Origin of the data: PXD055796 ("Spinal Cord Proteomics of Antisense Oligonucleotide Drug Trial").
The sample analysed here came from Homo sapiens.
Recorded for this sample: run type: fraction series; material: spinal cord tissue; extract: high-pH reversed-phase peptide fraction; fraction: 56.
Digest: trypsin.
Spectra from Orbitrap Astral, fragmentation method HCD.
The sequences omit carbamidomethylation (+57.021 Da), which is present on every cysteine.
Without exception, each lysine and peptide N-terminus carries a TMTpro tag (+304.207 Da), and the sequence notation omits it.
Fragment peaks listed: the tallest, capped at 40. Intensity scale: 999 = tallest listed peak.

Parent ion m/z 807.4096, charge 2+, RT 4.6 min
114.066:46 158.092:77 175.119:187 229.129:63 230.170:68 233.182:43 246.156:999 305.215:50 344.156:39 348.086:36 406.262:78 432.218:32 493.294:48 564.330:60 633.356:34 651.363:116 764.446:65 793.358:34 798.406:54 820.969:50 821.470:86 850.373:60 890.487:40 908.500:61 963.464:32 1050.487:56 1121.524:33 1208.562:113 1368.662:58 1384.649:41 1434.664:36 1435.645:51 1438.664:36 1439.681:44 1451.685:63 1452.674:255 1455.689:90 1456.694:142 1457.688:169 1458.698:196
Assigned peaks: nothing assigned
Peptide candidates: no peptide assigned
Measured neutral mass: 1612.805 Da